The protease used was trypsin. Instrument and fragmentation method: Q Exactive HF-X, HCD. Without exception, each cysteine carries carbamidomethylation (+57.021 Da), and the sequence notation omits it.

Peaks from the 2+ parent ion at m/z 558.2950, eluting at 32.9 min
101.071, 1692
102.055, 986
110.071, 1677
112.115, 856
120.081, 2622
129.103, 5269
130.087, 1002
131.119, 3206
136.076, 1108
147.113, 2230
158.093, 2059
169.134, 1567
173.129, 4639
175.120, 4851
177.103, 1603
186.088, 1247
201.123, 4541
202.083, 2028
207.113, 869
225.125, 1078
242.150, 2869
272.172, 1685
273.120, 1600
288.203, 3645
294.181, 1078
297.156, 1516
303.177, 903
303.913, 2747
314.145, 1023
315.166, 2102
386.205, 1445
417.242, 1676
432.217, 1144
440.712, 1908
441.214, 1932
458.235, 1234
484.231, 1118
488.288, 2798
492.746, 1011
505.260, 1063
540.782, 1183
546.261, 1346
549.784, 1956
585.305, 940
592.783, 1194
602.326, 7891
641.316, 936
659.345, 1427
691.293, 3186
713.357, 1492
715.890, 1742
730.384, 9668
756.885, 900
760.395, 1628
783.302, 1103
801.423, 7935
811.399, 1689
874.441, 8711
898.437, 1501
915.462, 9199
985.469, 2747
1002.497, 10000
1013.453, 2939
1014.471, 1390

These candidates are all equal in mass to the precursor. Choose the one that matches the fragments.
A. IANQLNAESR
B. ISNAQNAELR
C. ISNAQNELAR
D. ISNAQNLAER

B, sequence ISNAQNAELR.

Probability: 0.99
Fragment assignments:
y1	175.120
y2	288.203
y3	417.242
y4	488.288
y5	602.326
y6	730.384
y7	801.423
y8	915.462
y8²⁺	458.235
y9	1002.497
b2	201.123
b3	315.166
b4	386.205
y1-NH3	158.093
y5-NH3	585.305
y6-NH3	713.357
y8-NH3	898.437
y9-NH3	985.469
y9-H2O²⁺	492.746
b3-H2O	297.156
a2	173.129
p-NH3²⁺	549.784
int. NA	186.088
int. SN	202.083
int. SNA	273.120
int. NAQ	314.145
imm(Q)	101.071
imm(E)	102.055